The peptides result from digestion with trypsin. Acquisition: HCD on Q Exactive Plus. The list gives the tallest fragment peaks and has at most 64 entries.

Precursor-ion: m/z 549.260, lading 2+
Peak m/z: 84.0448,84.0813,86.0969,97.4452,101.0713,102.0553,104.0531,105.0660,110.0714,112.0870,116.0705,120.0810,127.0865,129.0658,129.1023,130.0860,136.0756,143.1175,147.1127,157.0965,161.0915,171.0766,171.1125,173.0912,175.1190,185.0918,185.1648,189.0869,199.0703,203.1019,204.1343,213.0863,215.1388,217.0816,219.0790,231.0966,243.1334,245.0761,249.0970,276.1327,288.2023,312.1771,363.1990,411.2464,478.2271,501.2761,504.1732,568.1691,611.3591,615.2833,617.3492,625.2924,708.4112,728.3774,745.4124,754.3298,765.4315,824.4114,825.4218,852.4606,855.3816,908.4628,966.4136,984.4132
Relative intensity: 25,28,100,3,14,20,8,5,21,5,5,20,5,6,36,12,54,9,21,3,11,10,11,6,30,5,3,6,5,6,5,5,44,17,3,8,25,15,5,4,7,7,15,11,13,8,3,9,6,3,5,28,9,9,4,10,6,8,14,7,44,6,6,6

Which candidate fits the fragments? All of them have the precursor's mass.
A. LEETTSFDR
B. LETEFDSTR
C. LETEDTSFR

Candidate B. Matched b and y ion counts: 5 for A, 8 for B and 6 for C.

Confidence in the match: 0.99
Labelled peaks: 175.1190: y1+; 363.1990: y3+; 478.2271: y4+; 625.2924: y5+; 754.3298: y6+; 855.3816: y7+; 984.4132: y8+; 243.1334: b2+; 966.4136: y8-H2O+; 215.1388: a2+; 84.0448: imm. E-H2O; 86.0969: imm. L/I; 102.0553: imm. E; 112.0870: imm. R-NH3; 120.0810: imm. F